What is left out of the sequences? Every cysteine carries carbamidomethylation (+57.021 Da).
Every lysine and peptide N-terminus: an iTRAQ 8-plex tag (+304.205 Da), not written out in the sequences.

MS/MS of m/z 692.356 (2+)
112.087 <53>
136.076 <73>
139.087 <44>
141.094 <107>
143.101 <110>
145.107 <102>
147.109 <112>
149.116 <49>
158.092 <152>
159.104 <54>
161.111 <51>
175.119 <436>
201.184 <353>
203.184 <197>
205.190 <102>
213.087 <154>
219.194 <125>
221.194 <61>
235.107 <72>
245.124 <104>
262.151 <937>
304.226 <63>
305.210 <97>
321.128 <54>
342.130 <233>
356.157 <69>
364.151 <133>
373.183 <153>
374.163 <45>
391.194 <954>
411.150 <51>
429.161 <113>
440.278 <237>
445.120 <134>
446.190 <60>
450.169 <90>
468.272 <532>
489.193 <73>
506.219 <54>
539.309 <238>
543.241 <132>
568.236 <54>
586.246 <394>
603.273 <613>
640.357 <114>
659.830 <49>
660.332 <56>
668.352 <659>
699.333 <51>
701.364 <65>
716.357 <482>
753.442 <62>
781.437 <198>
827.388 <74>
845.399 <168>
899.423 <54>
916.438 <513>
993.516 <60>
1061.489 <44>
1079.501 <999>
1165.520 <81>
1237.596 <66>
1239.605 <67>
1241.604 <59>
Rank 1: YAEIPDESR
Confidence in the match: 0.99
Close rivals: n/a
Chemical formula: C53[13C]7H94N15[15N]O21
Share of listed intensity explained: 67%
Backbone bonds with an ion: 8 of 8
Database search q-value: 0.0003
Measured neutral mass: 1382.697 Da
Stretches of unproven order: none
Annotated peaks: imm R-NH3 112.087, imm Y 136.076, y1-NH3 158.092, y1 175.119, internal PD 213.087, y2-NH3 245.124, y2 262.151, cleaved tag 305.210, internal PDE 342.130, y3-H2O 373.183, y3-NH3 374.163, y3 391.194, internal PDES 429.161, a1 440.278, b1 468.272, y4-NH3 489.193, y4 506.219, b2 539.309, y5-NH3 586.246, y5 603.273, a3 640.357, b3 668.352, y6-NH3 699.333, y6 716.357, a4 753.442, b4 781.437, y7-H2O 827.388, y7 845.399, y8 916.438, b6 993.516

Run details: The sample material stems from Rattus rattus. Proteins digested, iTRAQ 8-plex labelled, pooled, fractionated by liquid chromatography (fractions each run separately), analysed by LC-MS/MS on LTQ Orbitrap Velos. Recorded for this sample: material: INS-1E insulinoma cells; strain: INS-1E. Enzymatic digestion was performed using trypsin. Which instrument and fragmentation? LTQ Orbitrap Velos and HCD.